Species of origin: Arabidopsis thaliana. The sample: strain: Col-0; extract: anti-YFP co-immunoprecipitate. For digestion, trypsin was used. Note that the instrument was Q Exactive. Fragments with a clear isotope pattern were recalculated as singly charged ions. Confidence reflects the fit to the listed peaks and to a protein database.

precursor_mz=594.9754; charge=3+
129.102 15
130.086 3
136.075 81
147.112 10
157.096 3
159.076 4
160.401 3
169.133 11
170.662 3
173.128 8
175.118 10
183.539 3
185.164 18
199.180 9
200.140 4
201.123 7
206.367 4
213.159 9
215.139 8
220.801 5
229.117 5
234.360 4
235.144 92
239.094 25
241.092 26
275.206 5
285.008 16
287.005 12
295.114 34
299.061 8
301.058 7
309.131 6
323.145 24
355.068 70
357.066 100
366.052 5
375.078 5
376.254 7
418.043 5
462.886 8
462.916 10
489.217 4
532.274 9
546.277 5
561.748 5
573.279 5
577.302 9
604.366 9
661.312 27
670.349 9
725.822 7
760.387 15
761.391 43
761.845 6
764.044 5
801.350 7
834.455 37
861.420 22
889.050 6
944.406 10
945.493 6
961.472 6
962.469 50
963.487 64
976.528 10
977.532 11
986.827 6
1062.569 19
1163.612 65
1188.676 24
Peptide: YVNGSVTVETEEVTKK (99%)
Mods: none
Elemental formula: C77H127N19O29
Monoisotopic mass: 1781.9047 Da
Mass error: -0.2 ppm
Cleavages seen: 8 of 15
Order taken from the database: Y1-V6, T10-E11, E12-V13
Fragment ions: {"y1": 147.11, "y2": 275.21, "y3": 376.25, "y5": 604.37, "y7": 834.46, "y8": 963.49, "y9": 1062.57, "y10": 1163.61, "y1-H2O": 129.10, "y1-NH3": 130.09, "y8-H2O": 945.49, "a2": 235.14, "Y immonium": 136.08}